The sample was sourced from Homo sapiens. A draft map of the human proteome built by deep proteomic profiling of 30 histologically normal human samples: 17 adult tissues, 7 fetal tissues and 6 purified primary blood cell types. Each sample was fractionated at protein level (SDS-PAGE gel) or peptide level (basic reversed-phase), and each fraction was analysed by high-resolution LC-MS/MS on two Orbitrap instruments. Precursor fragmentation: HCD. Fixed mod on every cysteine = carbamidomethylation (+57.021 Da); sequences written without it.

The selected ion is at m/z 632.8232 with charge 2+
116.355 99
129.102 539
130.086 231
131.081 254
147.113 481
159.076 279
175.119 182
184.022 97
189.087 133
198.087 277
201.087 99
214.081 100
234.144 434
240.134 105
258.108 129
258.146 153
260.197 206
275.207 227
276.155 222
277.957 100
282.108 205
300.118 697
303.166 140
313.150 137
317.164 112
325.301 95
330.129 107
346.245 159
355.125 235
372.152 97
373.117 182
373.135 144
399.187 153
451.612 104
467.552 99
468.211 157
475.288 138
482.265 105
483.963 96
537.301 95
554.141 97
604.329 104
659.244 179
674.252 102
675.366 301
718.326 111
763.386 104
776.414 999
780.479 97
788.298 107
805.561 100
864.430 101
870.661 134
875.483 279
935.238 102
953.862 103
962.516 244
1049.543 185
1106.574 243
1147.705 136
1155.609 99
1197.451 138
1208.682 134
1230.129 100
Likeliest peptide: ASGSSVTAEEAKK
Confidence in the match: 99%
Modified residues: none
Molecular formula: C51H89N15O22
Monoisotopic mass: 1263.6307 Da
Precursor mass error: +0.9 ppm
Share of listed intensity explained: 43%
Cleavages seen: 11 of 12
Species: Homo sapiens
Precursor neutral mass: 1263.632 Da
Ions assigned:
116.355 99 none
129.102 539 y1-H2O
130.086 231 y1-NH3
131.081 254 a2
147.113 481 y1
159.076 279 b2
175.119 182 none
184.022 97 none
189.087 133 none
198.087 277 b3-H2O
201.087 99 none
214.081 100 none
234.144 434 none
240.134 105 none
258.108 129 none
258.146 153 none
260.197 206 none
275.207 227 y2
276.155 222 none
277.957 100 none
282.108 205 none
300.118 697 none
303.166 140 none
313.150 137 none
317.164 112 none
325.301 95 none
330.129 107 int. AEE
346.245 159 y3
355.125 235 none
372.152 97 b5-H2O
373.117 182 none
373.135 144 none
399.187 153 none
451.612 104 none
467.552 99 none
468.211 157 none
475.288 138 y4
482.265 105 none
483.963 96 none
537.301 95 none
554.141 97 none
604.329 104 y5
659.244 179 none
674.252 102 none
675.366 301 y6
718.326 111 none
763.386 104 none
776.414 999 y7
780.479 97 none
788.298 107 none
805.561 100 none
864.430 101 none
870.661 134 none
875.483 279 y8
935.238 102 none
953.862 103 none
962.516 244 y9
1049.543 185 y10
1106.574 243 y11
1147.705 136 none
1155.609 99 none
1197.451 138 none
1208.682 134 none
1230.129 100 none